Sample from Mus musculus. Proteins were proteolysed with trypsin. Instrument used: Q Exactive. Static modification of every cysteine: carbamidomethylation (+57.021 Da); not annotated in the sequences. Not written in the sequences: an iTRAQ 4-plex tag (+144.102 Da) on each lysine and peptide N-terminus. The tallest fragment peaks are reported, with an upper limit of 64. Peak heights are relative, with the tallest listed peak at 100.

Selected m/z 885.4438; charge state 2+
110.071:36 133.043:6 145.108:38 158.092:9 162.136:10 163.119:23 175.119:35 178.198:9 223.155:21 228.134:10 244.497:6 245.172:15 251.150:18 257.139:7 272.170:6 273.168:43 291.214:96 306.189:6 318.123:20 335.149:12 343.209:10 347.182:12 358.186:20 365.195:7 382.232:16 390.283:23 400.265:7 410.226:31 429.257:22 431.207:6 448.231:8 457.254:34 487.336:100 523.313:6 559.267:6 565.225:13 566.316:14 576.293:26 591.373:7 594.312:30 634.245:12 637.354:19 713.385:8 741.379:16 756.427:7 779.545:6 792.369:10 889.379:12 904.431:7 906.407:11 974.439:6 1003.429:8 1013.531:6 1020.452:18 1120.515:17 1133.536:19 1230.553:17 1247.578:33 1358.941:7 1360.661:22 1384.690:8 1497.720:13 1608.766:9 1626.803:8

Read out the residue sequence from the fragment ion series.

Precursor (2+) at m/z 885.4438: neutral mass 1768.873 Da.

Starting from water plus a proton (19.018), the y series reads from the C-terminus:
y1 175.119: +156.101 = R
y2 335.149: +160.030 = C(+57.02)
y3 448.231: +113.082 = L/I
y4 576.293: +128.062 = Q
y6 792.369: +216.076 = a mass that would fit D + T, or E + S
y7 906.407: +114.038 = N
y8 1020.452: +114.045 = N
y9 1133.536: +113.084 = L/I
y10 1247.578: +114.042 = N
y11 1360.661: +113.083 = L/I
y12 1497.720: +137.059 = H
From the end of the y ladder to the whole peptide (MH+): 272.16 = Q with the terminal +144.10

b ions: N-terminus first, starting mass one proton (1.007):
b1 273.168: +272.161 = Q with the terminal +144.10
b2 410.226: +137.058 = H
b3 523.313: +113.087 = L/I
b4 637.354: +114.041 = N

These steps get as far as QHLNLNN[216.076 Da]QLCR, leaving the gaps open. L stands for leucine or isoleucine, which have the same mass.

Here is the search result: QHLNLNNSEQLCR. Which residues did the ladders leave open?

The gap of 216.076 is SE, calculated 216.075.
The peptide's calculated mass is 1768.876 Da.

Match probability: 99%
Assigned peaks: 175.12: y1+ | 335.15: y2+ | 448.23: y3+ | 576.29: y4+ | 792.37: y6+ | 906.41: y7+ | 1020.45: y8+ | 1133.54: y9+ | 1247.58: y10+ | 1360.66: y11+ | 1497.72: y12+ | 273.17: b1+ | 410.23: b2+ | 523.31: b3+ | 637.35: b4+ | 158.09: y1-NH3+ | 318.12: y2-NH3+ | 431.21: y3-NH3+ | 559.27: y4-NH3+ | 889.38: y7-NH3+ | 1003.43: y8-NH3+ | 1230.55: y10-NH3+ | 245.17: a1+ | 382.23: a2+ | 223.16: internal-HL-CO | 228.13: internal-LN | 251.15: internal-HL | 365.20: internal-HLN | 110.07: Imm-H | 133.04: Imm-C(cam) | 145.11: cleaved tag